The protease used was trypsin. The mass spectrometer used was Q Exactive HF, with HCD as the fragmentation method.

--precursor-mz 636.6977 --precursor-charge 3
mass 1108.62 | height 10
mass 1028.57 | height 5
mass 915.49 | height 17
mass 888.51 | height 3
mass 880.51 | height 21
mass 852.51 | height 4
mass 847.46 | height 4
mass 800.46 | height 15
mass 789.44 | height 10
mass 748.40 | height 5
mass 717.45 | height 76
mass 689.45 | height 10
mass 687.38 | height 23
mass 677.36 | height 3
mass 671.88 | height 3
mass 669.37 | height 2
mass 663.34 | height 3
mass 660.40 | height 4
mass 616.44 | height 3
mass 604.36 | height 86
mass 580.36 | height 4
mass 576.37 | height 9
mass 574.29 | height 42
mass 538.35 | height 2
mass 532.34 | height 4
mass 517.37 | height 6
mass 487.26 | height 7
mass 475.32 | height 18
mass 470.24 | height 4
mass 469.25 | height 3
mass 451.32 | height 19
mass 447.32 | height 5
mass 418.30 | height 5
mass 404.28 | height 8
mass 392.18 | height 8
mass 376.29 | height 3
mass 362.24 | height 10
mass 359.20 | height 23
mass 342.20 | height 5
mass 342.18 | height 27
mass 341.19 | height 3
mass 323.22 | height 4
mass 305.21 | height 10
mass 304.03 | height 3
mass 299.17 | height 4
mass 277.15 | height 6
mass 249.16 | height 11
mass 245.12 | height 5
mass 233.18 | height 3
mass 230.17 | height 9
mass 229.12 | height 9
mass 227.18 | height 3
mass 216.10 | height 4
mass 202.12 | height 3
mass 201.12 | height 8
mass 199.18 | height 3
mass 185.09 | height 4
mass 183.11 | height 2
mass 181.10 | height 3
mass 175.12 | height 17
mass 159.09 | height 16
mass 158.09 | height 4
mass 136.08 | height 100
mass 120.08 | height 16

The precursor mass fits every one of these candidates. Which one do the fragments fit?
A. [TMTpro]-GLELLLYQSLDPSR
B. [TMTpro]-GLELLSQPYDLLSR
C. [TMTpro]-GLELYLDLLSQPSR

[TMTpro]-GLELYLDLLSQPSR, candidate C. Per candidate, the matched b and y ions number 6 for A, 5 for B and 14 for C.

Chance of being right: 99%
Peaks accounted for: 136.08 -> Imm-Y, 604.36 -> b3, 717.45 -> b4, 574.29 -> y5, 342.18 -> y3-NH3, 359.20 -> y3, 687.38 -> y6, 880.51 -> b5, 475.32 -> b2, 175.12 -> y1, 915.49 -> y8, 800.46 -> y7, 249.16 -> int LY-CO, 689.45 -> a4, 305.21 -> whole tag, 362.24 -> b1, 1108.62 -> b7, 576.37 -> a3, 229.12 -> int LD, 201.12 -> int LS, 392.18 -> int YLD, 487.26 -> y4, 277.15 -> int LY, 1028.57 -> y9, 342.20 -> int LDL, 447.32 -> a2, 245.12 -> y2-NH3, 852.51 -> a5, 470.24 -> y4-NH3, 185.09 -> int PS, 216.10 -> int SQ, 158.09 -> y1-NH3, 199.18 -> int LL-CO, 469.25 -> y4-H2O, 341.19 -> y3-H2O, 227.18 -> int LL, 183.11 -> int LS-H2O, 669.37 -> y6-H2O